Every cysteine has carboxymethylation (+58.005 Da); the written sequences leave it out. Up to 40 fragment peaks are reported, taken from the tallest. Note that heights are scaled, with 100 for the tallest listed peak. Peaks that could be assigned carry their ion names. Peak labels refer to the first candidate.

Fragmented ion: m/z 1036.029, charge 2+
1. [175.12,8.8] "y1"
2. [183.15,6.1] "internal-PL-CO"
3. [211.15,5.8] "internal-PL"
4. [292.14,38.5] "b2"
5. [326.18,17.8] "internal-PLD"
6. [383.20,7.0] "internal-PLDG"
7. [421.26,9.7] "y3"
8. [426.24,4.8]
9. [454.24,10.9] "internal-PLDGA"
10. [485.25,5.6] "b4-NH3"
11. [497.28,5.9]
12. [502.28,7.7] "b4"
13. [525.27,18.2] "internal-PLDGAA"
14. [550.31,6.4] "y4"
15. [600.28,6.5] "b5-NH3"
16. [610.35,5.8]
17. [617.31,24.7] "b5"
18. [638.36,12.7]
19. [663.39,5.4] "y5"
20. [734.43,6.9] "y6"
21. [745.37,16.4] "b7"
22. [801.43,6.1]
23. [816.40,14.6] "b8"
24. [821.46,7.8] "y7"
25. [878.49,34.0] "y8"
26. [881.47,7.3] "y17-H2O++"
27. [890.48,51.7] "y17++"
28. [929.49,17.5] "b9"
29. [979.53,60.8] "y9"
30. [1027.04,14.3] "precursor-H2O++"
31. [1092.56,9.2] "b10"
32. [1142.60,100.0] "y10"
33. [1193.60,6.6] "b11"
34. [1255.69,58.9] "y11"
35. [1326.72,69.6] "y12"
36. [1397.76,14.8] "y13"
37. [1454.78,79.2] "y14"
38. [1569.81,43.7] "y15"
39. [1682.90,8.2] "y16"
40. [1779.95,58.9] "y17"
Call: M[Dioxidation]KPLDGAALYTGSALEFVR [moderate]
Neutral mass: 2070.043 Da

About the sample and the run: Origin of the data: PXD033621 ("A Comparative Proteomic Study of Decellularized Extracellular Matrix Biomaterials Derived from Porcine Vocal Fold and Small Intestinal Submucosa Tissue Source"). Sample: Sus scrofa. Recorded for this sample: material: small intestinal submucosa; treatment: decellularized (commercial). The protease used was trypsin. These spectra were measured on Orbitrap Fusion.